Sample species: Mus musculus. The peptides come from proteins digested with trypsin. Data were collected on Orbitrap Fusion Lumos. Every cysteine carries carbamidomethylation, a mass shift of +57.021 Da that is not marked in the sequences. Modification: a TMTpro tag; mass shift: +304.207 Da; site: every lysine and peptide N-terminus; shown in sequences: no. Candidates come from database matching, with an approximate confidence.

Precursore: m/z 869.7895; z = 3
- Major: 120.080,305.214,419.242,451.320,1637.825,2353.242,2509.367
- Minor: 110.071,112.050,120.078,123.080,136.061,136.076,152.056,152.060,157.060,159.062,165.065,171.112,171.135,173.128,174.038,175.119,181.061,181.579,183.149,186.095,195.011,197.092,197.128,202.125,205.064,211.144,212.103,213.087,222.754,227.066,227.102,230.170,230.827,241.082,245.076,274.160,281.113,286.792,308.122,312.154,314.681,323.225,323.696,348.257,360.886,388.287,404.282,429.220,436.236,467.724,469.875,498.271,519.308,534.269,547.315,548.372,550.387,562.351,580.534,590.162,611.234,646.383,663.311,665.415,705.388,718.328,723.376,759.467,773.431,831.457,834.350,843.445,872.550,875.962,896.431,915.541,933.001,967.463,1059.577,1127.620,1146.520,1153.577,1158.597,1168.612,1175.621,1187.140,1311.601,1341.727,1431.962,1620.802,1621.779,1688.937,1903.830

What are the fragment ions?
y1 (175.119), intact tag (305.214), y3 (419.242), y7 2+ (467.724), y4 (534.269), b2 (547.315), b3 (646.383), y5 (663.311), b4 (759.467), b5 (872.550), y15-H3PO4 2+ (875.962), y9 (1146.520), y14-H3PO4 (1637.825)

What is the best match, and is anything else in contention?
NQVIIPLVLS(+79.97)PDRDEDLMR
Conf.: confident
Also possible: none in contention

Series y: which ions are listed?
y1, y3, y4, y5, y7 and y9.

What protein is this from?
Mediator of RNA polymerase II transcription subunit 8 (Med8, Q9D7W5), residues 73 to 91.

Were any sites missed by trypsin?
The enzyme failed to cut after R13, giving a count of 1.

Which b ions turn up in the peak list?
b2, b3, b4 and b5.